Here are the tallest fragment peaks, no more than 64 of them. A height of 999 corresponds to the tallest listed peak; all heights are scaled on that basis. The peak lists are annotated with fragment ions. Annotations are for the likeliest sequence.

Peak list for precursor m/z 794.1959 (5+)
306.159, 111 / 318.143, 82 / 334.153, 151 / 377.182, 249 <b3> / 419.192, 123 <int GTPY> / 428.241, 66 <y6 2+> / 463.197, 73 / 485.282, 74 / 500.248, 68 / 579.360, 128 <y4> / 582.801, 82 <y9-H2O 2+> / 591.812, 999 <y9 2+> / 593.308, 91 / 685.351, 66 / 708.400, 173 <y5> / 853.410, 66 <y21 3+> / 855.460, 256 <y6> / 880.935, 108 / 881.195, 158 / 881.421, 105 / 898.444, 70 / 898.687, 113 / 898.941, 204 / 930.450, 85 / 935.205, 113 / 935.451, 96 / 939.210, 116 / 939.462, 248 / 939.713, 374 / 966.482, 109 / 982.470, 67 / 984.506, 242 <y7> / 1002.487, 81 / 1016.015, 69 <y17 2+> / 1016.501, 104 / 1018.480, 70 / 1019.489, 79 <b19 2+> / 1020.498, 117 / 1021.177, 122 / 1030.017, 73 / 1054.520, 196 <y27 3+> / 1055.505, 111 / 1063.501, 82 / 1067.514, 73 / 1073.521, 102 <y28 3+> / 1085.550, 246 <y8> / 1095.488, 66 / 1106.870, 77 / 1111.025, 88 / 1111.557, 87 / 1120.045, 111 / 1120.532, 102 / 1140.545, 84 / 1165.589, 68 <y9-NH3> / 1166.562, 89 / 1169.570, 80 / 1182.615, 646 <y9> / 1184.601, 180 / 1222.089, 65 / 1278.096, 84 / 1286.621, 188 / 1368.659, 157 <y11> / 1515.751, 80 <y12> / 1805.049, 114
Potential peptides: {"NVYATTVGTPYKGGNLYHTDVSLFGEPTEFEYLRK": "probable"}
Mods: none
Molecular formula: C182H268N44O56
Precursor mass error: -1.1 ppm
Intensity explained: 45%
Organism: Homo sapiens
Measured neutral mass: 3965.943 Da
Residues the ladder does not order: N1-Y3, A4-V7, T9-G14, N15-H18, D20-L23, G25-E26, Y32-K35

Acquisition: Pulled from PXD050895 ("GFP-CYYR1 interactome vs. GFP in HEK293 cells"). Organism: Homo sapiens. Recorded for this sample: strain: HEK293; material: cell lysate; extract: GFP-Trap affinity pull-down. Digestion: trypsin. Acquired on Q Exactive HF-X with HCD.